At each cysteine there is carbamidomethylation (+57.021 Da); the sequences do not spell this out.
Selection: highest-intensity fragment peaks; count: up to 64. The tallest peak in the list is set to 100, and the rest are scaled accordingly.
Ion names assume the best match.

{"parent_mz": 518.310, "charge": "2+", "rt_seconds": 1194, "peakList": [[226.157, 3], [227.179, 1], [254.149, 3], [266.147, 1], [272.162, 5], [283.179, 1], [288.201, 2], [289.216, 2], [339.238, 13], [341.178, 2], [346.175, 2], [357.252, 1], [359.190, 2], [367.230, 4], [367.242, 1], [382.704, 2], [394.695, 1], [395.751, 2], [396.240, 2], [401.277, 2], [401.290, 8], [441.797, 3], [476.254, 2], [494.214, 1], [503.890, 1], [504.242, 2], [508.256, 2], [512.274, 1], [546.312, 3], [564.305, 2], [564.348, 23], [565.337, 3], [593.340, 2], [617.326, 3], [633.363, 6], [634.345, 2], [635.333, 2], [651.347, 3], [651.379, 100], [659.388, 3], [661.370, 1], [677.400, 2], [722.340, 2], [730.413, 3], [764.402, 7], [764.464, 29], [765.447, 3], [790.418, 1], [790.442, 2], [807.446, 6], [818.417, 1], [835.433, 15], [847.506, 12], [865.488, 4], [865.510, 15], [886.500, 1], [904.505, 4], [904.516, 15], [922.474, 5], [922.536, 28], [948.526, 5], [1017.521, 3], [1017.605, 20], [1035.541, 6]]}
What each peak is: 254.149 b3-H2O, 272.162 b3, 288.201 y2, 359.190 internal-GTLS, 367.230 b4-H2O, 401.290 y3, 564.348 y4, 617.326 b6-H2O, 633.363 y5-H2O, 635.333 b6, 651.379 y5, 730.413 b7-H2O, 764.464 y6, 847.506 y7-H2O, 865.510 y7, 904.516 y8-H2O, 922.536 y8
Putative peptide: LGTLSYLIR
Reliability: 99%
Explained intensity: 62% | Bond coverage: 7 of 8 | Taxon: Akkermansia muciniphila | Observed mass: 1034.605 Da | Residues the ladder does not order: I8-R9

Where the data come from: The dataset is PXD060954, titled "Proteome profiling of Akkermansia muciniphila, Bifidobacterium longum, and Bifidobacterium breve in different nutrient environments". The biological source of the sample is Akkermansia muciniphila ATCC BAA-835. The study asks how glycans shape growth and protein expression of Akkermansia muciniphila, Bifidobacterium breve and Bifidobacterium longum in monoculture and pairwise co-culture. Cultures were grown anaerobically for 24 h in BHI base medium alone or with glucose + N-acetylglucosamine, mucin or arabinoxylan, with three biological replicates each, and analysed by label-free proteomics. Digestion was done with trypsin. Mass spectrometer: timsTOF Pro.